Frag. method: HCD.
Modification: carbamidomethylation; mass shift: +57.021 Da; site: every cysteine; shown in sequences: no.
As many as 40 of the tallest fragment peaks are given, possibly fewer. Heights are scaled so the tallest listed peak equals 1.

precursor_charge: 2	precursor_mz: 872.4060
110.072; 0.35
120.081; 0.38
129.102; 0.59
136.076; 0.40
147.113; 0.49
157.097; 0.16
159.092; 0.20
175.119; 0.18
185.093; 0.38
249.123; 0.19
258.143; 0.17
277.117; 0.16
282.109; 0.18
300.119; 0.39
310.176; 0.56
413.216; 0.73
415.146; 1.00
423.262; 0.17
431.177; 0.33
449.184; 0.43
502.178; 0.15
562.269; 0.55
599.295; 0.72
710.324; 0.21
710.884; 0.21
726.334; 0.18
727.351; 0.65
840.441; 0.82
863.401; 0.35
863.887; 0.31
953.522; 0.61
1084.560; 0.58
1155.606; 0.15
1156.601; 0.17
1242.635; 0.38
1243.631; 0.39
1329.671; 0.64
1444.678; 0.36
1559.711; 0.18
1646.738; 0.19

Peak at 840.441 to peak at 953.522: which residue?
The interval measures 113.081 and matches leucine or isoleucine (L/I), residue mass 113.084.

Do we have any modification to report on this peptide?
Yes, the peptide bears deamidation on N4.

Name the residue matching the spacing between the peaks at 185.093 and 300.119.
A difference of 115.026 is observed; it matches aspartate (D), residue mass 115.027.

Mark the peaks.
ion	m/z
y(1)	147.113
y(3)	413.216
y(4)	599.295
y(5)	727.351
y(6)	840.441
y(7)	953.522
y(8)	1084.560
y(9)	1155.606
y(10)	1242.635
y(11)	1329.671
y(12)	1444.678
y(13)	1559.711
y(14)	1646.738
b(2)	185.093
b(3)	300.119
b(4)	415.146
b(5)	502.178
y(1)-H2O	129.102
y(2)-H2O	258.143
y(5)-NH3	710.324
b(3)-H2O	282.109
a(2)	157.097
prec-H2O^2+	863.401
prec-NH3^2+	863.887
H immonium	110.072
W immonium	159.092
y(9) isotope	1156.601
y(10) isotope	1243.631

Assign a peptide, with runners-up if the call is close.
PSDN[Deamidated]SSAMLLQWHEK
Certainty: very high, 99%